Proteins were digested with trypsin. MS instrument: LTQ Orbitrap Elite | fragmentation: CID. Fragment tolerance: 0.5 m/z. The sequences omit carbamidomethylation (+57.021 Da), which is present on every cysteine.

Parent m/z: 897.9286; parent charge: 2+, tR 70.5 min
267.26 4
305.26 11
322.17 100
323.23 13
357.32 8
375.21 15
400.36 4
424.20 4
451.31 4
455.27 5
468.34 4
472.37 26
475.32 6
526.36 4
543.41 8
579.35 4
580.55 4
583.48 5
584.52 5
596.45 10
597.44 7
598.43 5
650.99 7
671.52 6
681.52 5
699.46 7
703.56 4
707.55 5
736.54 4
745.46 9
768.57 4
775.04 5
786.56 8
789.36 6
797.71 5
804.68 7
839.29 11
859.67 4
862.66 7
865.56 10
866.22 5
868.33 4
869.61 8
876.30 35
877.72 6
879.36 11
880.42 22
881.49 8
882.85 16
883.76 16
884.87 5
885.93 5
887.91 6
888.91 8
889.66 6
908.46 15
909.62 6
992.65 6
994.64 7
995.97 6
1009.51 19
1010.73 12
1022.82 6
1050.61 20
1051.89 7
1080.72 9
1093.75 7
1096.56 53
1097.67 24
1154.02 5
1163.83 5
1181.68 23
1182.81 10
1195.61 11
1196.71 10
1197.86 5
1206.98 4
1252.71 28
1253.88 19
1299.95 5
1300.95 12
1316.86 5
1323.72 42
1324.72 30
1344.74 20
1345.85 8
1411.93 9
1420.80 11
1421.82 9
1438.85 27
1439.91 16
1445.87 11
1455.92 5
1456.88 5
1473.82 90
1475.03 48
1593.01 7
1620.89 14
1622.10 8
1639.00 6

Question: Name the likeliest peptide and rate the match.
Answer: SLRDAGVSTYMYEFR (99%)

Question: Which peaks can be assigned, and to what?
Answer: 305.26 y2-NH3, 322.17 y2, 357.32 b3, 451.31 y3, 455.27 b4-NH3, 472.37 b4, 526.36 b5-NH3, 543.41 b5, 583.48 b6-NH3, 596.45 y4-H2O, 671.52 a7, 681.52 b7-H2O, 699.46 b7, 745.46 y5, 768.57 b8-H2O, 786.56 b8, 859.67 a9, 869.61 b9-H2O, 908.46 y6, 909.62 y6 isotope, 1009.51 y7, 1050.61 b10, 1096.56 y8, 1097.67 y8 isotope, 1181.68 b11, 1182.81 b11 isotope, 1195.61 y9, 1196.71 y9 isotope, 1252.71 y10, 1253.88 y10 isotope, 1323.72 y11, 1324.72 y11 isotope, 1344.74 b12, 1345.85 b12 isotope, 1420.80 y12-H2O, 1421.82 y12-H2O isotope, 1438.85 y12, 1439.91 y12 isotope, 1473.82 b13, 1620.89 b14